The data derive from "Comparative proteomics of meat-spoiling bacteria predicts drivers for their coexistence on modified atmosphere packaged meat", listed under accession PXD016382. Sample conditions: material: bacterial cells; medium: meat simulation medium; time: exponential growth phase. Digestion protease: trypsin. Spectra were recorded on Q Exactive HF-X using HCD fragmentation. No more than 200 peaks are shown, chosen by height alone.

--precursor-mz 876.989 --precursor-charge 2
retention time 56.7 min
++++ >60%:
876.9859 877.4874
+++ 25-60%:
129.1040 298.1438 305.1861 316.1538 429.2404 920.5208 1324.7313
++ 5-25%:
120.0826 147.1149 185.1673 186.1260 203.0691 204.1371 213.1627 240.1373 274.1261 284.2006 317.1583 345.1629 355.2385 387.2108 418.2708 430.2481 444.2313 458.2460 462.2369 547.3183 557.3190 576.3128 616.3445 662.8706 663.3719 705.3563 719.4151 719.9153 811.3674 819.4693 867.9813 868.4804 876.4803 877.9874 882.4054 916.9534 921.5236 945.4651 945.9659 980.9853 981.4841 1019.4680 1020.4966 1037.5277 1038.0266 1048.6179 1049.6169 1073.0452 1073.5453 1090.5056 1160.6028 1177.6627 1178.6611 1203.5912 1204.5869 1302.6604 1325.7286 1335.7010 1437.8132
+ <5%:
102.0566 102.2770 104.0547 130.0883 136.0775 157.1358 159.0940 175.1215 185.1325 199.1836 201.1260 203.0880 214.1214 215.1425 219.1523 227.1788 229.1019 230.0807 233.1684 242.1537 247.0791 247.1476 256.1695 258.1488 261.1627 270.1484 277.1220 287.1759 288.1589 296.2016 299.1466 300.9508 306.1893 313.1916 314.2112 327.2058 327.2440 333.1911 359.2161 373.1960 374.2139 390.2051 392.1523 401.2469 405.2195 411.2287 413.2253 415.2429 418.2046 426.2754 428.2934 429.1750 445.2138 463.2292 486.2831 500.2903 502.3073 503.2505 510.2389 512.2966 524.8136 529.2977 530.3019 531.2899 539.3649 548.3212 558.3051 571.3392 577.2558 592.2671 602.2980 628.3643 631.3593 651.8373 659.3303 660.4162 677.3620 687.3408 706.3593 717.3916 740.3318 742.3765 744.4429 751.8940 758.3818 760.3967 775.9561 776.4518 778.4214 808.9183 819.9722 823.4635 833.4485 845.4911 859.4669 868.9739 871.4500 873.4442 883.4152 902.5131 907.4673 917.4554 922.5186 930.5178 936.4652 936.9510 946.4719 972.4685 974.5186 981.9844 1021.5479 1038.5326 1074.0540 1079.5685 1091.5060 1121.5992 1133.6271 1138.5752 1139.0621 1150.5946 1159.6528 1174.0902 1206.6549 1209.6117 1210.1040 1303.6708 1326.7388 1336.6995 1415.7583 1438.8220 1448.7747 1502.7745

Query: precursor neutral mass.
Taking the proton mass 1.00728 off the m/z and then multiplying by 2 gives 1751.963 Da.

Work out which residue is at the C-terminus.
Lysine, i.e. K.

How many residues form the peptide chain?
Residues: 15.

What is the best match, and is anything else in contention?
{"DSLLFEKPYLELTGK": "firm, 99%"}

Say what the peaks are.
102.0566: E immonium | 120.0826: F immonium | 129.1040: y1-H2O | 130.0883: y1-NH3 | 136.0775: Y immonium | 147.1149: y1 | 186.1260: y2-H2O | 199.1836: LL-CO internal | 201.1260: SL internal | 203.0691: b2 | 204.1371: y2 | 215.1425: LT internal | 227.1788: LL internal | 233.1684: LF-CO internal | 240.1373: EK-H2O internal | 258.1488: EK internal | 261.1627: LF internal | 277.1220: FE internal | 287.1759: y3-H2O | 288.1589: a3 | 296.2016: SLL-H2O internal | 298.1438: b3-H2O | 299.1466: b3-H2O isotope | 305.1861: y3 | 306.1893: y3 isotope | 314.2112: SLL internal | 316.1538: b3 | 317.1583: b3 isotope | 374.2139: PYL internal | 387.2108: FEK-H2O internal | 390.2051: LFE internal | 401.2469: y4-NH3 | 405.2195: FEK internal | 411.2287: b4-H2O | 418.2708: y4 | 429.2404: b4 | 430.2481: b4 isotope | 502.3073: KPYL internal | 524.8136: y9 2+ | 547.3183: y5 | 548.3212: y5 isotope | 558.3051: b5-H2O | 576.3128: b5 | 616.3445: PYLEL internal | 662.8706: y11 2+ | 663.3719: y11 2+ isotope | 677.3620: a6 | 687.3408: b6-H2O | 705.3563: b6 | 706.3593: b6 isotope | 717.3916: PYLELT internal | 719.4151: y12 2+ | 719.9153: y12 2+ isotope | 775.9561: y13 2+ | 776.4518: y13 2+ isotope | 819.4693: y14 2+ | 819.9722: y14 2+ isotope | 823.4635: y7 | 833.4485: b7 | 867.9813: precursor-H2O 2+ | 868.4804: precursor-NH3 2+ | 876.9859: precursor 2+ | 877.4874: precursor 2+ isotope | 877.9874: precursor 2+ 2nd isotope | 902.5131: y8-H2O | 920.5208: y8 | 921.5236: y8 isotope | 922.5186: y8 2nd isotope | 1048.6179: y9 | 1049.6169: y9 isotope | 1159.6528: y10-H2O | 1177.6627: y10 | 1178.6611: a10 | 1206.6549: b10 | 1324.7313: y11 | 1325.7286: y11 isotope | 1326.7388: y11 2nd isotope | 1335.7010: b11 | 1336.6995: b11 isotope | 1437.8132: y12 | 1438.8220: y12 isotope | 1448.7747: b12
Likely also present: IVAAMALAGSENSLVLAHAAYDETGR [z=3] - 175.1215: y1 | 213.1627: b2 | 284.2006: b3 | 333.1911: y3 | 355.2385: b4 | 462.2369: y4 | 486.2831: b5 | 557.3190: b6 | 740.3318: y6 | 811.3674: y7 | 882.4054: y8 | 1019.4680: y9 | 1090.5056: y10 | 1203.5912: y11 | 1302.6604: y12 | 1502.7745: y14